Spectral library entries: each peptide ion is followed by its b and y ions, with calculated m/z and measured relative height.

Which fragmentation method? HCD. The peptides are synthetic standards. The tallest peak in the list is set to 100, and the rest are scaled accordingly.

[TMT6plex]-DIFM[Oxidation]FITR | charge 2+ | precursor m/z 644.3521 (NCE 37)
175.119 (100) (y_1) / 276.167 (13) (y_2) / 345.197 (99) (b_1) / 389.251 (7) (y_3) / 458.281 (52) (b_2) / 536.319 (17) (y_4) / 605.350 (62) (b_3) / 683.354 (2) (y_5) / 752.385 (29) (b_4) / 830.423 (4) (y_6) /
899.453 (20) (b_5) / 943.507 (6) (y_7) / 1012.538 (5) (b_6) / 1113.585 (3) (b_7)

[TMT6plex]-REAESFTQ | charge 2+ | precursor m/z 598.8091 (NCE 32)
147.076 (100) (y_1) / 248.124 (93) (y_2) / 358.200 (33) (b_4(2+)) / 401.716 (18) (b_5(2+)) / 475.251 (47) (b_6(2+)) / 525.775 (94) (b_7(2+)) / 715.394 (24) (b_4) / 802.426 (17) (b_5) / 949.494 (52) (b_6) / 1050.542 (55) (b_7)

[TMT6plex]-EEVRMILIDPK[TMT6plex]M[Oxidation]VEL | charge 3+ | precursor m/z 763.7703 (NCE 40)
132.102 (2) (y_1) / 359.213 (8) (b_1) / 372.216 (15) (b_4(2+)) / 437.736 (3) (b_5(2+)) / 481.283 (1) (y_6(2+)) / 488.255 (17) (b_2) / 494.278 (8) (b_6(2+)) / 550.820 (13) (b_7(2+)) / 587.324 (6) (b_3) / 607.362 (7) (b_8(2+)) /
651.881 (1) (y_9(2+)) / 664.876 (100) (b_9(2+)) / 713.402 (3) (b_10(2+)) / 743.425 (3) (b_4) / 874.465 (1) (b_5) / 961.559 (5) (y_6) / 987.549 (2) (b_6) / 1100.634 (4) (b_7) / 1213.718 (1) (b_8) / 1328.745 (15) (b_9)

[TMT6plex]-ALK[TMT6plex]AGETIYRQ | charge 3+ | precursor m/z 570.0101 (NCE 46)
147.076 (5) (y_1) / 301.207 (52) (b_1) / 303.178 (11) (y_2) / 386.278 (19) (b_3(2+)) / 414.291 (27) (b_2) / 421.797 (12) (b_4(2+)) / 450.308 (25) (b_5(2+)) / 466.241 (15) (y_3) / 514.829 (100) (b_6(2+)) / 565.353 (53) (b_7(2+)) /
579.325 (11) (y_4) / 621.895 (4) (b_8(2+)) / 647.869 (5) (y_9(2+)) / 680.373 (29) (y_5) / 704.411 (9) (y_10(2+)) / 809.415 (5) (y_6) / 866.437 (17) (y_7) / 937.474 (29) (y_8) / 1028.651 (4) (b_6)

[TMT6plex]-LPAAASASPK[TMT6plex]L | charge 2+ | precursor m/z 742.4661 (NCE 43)
343.254 (100) (b_1) / 440.307 (6) (b_2) / 489.360 (6) (y_2) / 511.344 (10) (b_3) / 582.381 (10) (b_4) / 586.413 (62) (y_3) / 653.418 (6) (b_5) / 673.445 (20) (y_4) / 740.450 (6) (b_6) / 744.482 (7) (y_5) /
811.488 (4) (b_7) / 831.514 (9) (y_6) / 898.520 (4) (b_8) / 902.551 (6) (y_7) / 973.588 (4) (y_8) / 1044.625 (3) (y_9) / 1141.678 (10) (y_10)

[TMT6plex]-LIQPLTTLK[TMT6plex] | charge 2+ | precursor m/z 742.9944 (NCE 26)
343.254 (45) (b_1) / 376.276 (19) (y_1) / 456.338 (52) (b_2) / 489.360 (6) (y_2) / 584.397 (94) (b_3) / 590.407 (10) (y_3) / 691.455 (10) (y_4) / 794.534 (10) (b_5) / 804.539 (6) (y_5) / 895.581 (6) (b_6) /
901.592 (100) (y_6) / 996.629 (6) (b_7) / 1029.651 (42) (y_7) / 1109.713 (10) (b_8) / 1142.735 (32) (y_8)

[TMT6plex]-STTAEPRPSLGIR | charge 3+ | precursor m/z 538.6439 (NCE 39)
175.119 (18) (y_1) / 317.202 (4) (b_1) / 321.700 (2) (y_6(2+)) / 345.224 (1) (y_3) / 399.751 (1) (y_7(2+)) / 418.250 (4) (b_2) / 448.277 (100) (y_8(2+)) / 458.309 (2) (y_4) / 486.769 (4) (b_7(2+)) / 519.298 (11) (b_3) /
545.341 (3) (y_5) / 578.812 (2) (b_9(2+)) / 590.335 (19) (b_4) / 635.354 (1) (b_10(2+)) / 642.393 (29) (y_6) / 649.365 (2) (y_12(2+)) / 663.864 (11) (b_11(2+)) / 719.377 (29) (b_5)

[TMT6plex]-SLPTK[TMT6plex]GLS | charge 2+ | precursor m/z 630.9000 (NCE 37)
219.134 (5) (y_2) / 317.202 (87) (b_1) / 416.260 (10) (y_6(2+)) / 430.286 (90) (b_2) / 493.326 (28) (b_5(2+)) / 521.837 (35) (b_6(2+)) / 578.379 (48) (b_7(2+)) / 628.387 (8) (b_4) / 633.413 (15) (y_4) / 734.461 (8) (y_5) /
831.514 (100) (y_6) / 944.598 (17) (y_7)

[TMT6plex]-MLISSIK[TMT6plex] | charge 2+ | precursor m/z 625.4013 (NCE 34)
361.211 (80) (b_1) / 376.276 (57) (y_1) / 474.295 (81) (b_2) / 489.360 (16) (y_2) / 576.392 (27) (y_3) / 587.379 (54) (b_3) / 663.424 (100) (y_4) / 674.411 (26) (b_4) / 761.443 (24) (b_5) / 776.508 (62) (y_5) /
874.527 (19) (b_6) / 889.592 (60) (y_6)

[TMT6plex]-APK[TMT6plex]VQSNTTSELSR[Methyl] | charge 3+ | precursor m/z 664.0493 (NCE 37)
189.135 (55) (y_1) / 276.167 (6) (y_2) / 301.207 (61) (b_1) / 378.263 (10) (b_3(2+)) / 389.251 (19) (y_3) / 427.797 (19) (b_4(2+)) / 491.826 (25) (b_5(2+)) / 535.342 (11) (b_6(2+)) / 592.364 (20) (b_7(2+)) / 605.325 (10) (y_5) /
642.887 (16) (b_8(2+)) / 693.411 (11) (b_9(2+)) / 706.373 (16) (y_6) / 736.927 (14) (b_10(2+)) / 801.449 (43) (b_11(2+)) / 807.421 (16) (y_7) / 845.470 (100) (y_13(2+)) / 857.991 (17) (b_12(2+)) / 901.507 (8) (b_13(2+)) / 921.464 (17) (y_8) /
1008.496 (22) (y_9) / 1136.554 (15) (y_10) / 1235.623 (9) (y_11)

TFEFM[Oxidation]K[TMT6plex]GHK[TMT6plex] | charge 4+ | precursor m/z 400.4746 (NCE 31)
249.123 (53) (b_2) / 257.171 (33) (y_2(2+)) / 285.682 (19) (y_3(2+)) / 309.876 (11) (y_4(3+)) / 358.888 (16) (y_5(3+)) / 376.276 (100) (y_1) / 407.911 (46) (y_6(3+)) / 450.925 (55) (y_7(3+)) / 464.311 (54) (y_4(2+)) / 499.948 (35) (y_8(3+)) /
513.335 (38) (y_2) / 537.828 (17) (y_5(2+)) / 570.356 (38) (y_3) / 611.363 (18) (y_6(2+))